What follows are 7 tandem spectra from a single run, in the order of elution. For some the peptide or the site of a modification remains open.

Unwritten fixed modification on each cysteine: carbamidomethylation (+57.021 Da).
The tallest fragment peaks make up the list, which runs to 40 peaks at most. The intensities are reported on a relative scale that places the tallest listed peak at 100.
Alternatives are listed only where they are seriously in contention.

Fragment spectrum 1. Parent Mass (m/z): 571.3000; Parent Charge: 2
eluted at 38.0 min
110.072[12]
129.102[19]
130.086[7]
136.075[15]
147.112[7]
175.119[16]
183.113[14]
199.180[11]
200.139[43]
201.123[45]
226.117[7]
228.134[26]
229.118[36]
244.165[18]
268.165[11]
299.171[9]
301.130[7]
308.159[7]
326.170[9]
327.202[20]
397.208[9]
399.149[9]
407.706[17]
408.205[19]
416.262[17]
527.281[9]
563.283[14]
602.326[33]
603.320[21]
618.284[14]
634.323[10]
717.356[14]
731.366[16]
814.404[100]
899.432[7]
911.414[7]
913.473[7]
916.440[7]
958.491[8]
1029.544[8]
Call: NLVPDADIQR with an M+1 precursor
Conf.: 0.70
Runners-up: N(deam)LVPDADIQR (confidence 0.20)
Source protein: Phytanoyl-CoA dioxygenase, peroxisomal (PHYH, O14832); Protein positions: 71-80
Peak identities (top candidate): 175.119 y1 | 416.262 y3 | 602.326 y5 | 717.356 y6 | 814.404 y7 | 407.706 y7 2+ | 913.473 y8 | 228.134 b2 | 327.202 b3 | 200.139 a2 | 201.123 int DI-CO | 229.118 int DI | 399.149 int PDAD | 408.205 y7 2+ isotope

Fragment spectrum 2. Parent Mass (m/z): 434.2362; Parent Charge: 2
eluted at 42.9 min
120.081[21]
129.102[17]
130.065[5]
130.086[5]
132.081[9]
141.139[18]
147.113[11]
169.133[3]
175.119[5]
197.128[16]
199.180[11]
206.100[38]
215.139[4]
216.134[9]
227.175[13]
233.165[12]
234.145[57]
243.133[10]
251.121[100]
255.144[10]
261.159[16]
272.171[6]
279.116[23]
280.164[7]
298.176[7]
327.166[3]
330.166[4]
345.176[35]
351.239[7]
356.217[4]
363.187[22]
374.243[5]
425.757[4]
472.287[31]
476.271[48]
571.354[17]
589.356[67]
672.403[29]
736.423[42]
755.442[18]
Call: MFILQ(deam)SK
Conf.: 0.98
Explained intensity: 70%
Peak identities: 147.113 y1 | 234.145 y2 | 363.187 y3 | 476.271 y4 | 589.356 y5 | 736.423 y6 | 279.116 b2 | 129.102 y1-H2O | 130.086 y1-NH3 | 216.134 y2-H2O | 345.176 y3-H2O | 251.121 a2 | 199.180 int IL-CO | 215.139 int LQ(deam)-CO | 227.175 int IL | 233.165 int FI-CO | 243.133 int LQ(deam) | 261.159 int FI | 330.166 int LQ(deam)S | 356.217 int ILQ(deam) | 374.243 int FIL | 120.081 imm(F)

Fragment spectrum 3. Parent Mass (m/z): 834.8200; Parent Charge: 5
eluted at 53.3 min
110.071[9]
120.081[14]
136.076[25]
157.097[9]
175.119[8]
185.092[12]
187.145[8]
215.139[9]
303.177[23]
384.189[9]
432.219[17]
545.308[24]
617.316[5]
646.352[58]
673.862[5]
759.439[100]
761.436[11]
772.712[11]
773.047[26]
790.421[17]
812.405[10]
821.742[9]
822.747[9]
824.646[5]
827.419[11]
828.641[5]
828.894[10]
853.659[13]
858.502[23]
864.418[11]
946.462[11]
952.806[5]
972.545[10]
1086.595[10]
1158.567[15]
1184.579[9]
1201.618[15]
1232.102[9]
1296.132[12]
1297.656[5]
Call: PSAGAVVAHPTSGTISSASFHPQQFQYTLDNNVLTLEQR with an M+1 precursor
Conf.: 0.90
Explained intensity: 85%; Source protein: Phytanoyl-CoA dioxygenase, peroxisomal (PHYH, O14832); Protein positions: 20-58
Peak identities: 175.119 y1 | 303.177 y2 | 432.219 y3 | 545.308 y4 | 646.352 y5 | 759.439 y6 | 858.502 y7 | 972.545 y8 | 1086.595 y9 | 1201.618 y10 | 185.092 b2 | 384.189 b5 | 790.421 b9 | 617.316 b14 2+ | 673.862 b15 2+ | 1158.567 b24 2+ | 772.712 b24 3+ | 1232.102 b25 2+ | 821.742 b25 3+ | 1296.132 b26 2+ | 864.418 b26 3+ | 1184.579 y10-NH3 | 1297.656 y11-NH3 | 157.097 a2 | 187.145 int TI-CO | 215.139 int TI | 110.071 imm(H) | 120.081 imm(F) | 136.076 imm(Y) | 773.047 b24 3+ isotope

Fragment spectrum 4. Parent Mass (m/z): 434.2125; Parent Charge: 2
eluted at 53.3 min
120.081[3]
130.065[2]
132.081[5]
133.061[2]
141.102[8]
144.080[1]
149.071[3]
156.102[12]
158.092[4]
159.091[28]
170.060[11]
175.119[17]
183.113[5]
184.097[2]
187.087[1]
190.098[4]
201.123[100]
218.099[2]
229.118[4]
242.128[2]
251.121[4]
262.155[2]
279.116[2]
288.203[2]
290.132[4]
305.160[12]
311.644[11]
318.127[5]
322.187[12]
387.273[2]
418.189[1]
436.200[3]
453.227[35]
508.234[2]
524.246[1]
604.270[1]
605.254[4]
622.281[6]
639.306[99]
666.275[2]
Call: DIWMFR
Conf.: 0.95
Explained intensity: 82%; Source protein: Phytanoyl-CoA dioxygenase, peroxisomal (PHYH, O14832); Protein positions: 322-327
Peak identities: 175.119 y1 | 322.187 y2 | 453.227 y3 | 639.306 y4 | 229.118 b2 | 158.092 y1-NH3 | 305.160 y2-NH3 | 436.200 y3-NH3 | 622.281 y4-NH3 | 311.644 y4-NH3 2+ | 201.123 a2 | 251.121 int MF-CO | 279.116 int MF | 290.132 int WM-CO | 318.127 int WM | 120.081 imm(F) | 159.091 imm(W)

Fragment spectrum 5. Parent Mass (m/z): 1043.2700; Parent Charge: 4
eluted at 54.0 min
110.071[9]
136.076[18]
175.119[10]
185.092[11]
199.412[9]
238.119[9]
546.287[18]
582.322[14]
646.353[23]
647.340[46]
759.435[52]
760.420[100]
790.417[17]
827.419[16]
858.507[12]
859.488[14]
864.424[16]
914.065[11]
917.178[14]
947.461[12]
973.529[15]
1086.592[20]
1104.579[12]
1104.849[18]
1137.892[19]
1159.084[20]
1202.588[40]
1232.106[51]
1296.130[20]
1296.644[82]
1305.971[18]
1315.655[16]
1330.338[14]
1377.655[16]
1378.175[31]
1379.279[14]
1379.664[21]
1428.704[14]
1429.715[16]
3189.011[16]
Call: PSAGAVVAHPTSGTISSASFHPQQFQYTLDNNVLTLEQ(deam)R
Conf.: 0.85
Explained intensity: 47%; Source protein: Phytanoyl-CoA dioxygenase, peroxisomal (PHYH, O14832); Protein positions: 20-58
Peak identities: 175.119 y1 | 546.287 y4 | 647.340 y5 | 760.420 y6 | 859.488 y7 | 973.529 y8 | 1202.588 y10 | 185.092 b2 | 582.322 b7 | 790.417 b9 | 1232.106 b25 2+ | 1296.130 b26 2+ | 864.424 b26 3+ | 1377.655 b27 2+ | 238.119 b3-H2O | 110.071 imm(H) | 136.076 imm(Y)

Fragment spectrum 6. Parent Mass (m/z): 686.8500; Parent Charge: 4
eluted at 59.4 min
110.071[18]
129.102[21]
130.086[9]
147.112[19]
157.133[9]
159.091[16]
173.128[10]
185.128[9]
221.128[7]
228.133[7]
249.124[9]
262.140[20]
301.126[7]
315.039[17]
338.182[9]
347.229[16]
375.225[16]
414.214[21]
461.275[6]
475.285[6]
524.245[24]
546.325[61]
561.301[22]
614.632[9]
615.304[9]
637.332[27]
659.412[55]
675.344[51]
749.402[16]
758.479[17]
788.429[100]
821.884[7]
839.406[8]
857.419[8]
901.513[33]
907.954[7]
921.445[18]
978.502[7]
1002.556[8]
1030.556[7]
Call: INDEDKQKILDKCNEIINWLDK
Conf.: 0.90
Explained intensity: 48%; Source protein: Heat shock cognate 71 kDa protein (HSPA8, P11142); Protein positions: 562-583
Peak identities: 147.112 y1 | 262.140 y2 | 375.225 y3 | 561.301 y4 | 675.344 y5 | 338.182 y5 2+ | 788.429 y6 | 901.513 y7 | 1030.556 y8 | 228.133 b2 | 615.304 b15 3+ | 129.102 y1-H2O | 130.086 y1-NH3 | 414.214 int INW | 159.091 imm(W)

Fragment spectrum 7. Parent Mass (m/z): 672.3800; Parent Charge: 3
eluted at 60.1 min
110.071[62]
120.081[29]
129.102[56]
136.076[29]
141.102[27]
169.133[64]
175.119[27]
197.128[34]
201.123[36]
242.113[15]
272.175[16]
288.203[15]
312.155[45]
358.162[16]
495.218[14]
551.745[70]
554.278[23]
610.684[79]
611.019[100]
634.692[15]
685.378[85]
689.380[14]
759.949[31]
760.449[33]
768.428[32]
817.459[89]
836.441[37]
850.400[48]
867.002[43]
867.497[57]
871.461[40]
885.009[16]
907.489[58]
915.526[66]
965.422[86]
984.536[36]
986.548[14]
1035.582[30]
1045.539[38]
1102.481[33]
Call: (carb)-AAPVDLELKKAFTELQAK
Conf.: 0.90
Explained intensity: 51%; Source protein: Prefoldin subunit 1 (PFDN1, O60925); Protein positions: 2-19
Peak identities: 689.380 y6 | 836.441 y7 | 907.489 y8 | 1035.582 y9 | 759.949 y13 2+ | 817.459 y14 2+ | 867.002 y15 2+ | 915.526 y16 2+ | 610.684 y16 3+ | 129.102 y1-H2O | 201.123 y2-NH3 | 312.155 int PVD | 358.162 int DLE | 554.278 int PVDLE | 120.081 imm(F) | 611.019 y16 3+ isotope | 760.449 y13 2+ isotope | 867.497 y15 2+ isotope

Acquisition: Species of origin: Homo sapiens. Digestion: trypsin. Which fragmentation method? HCD.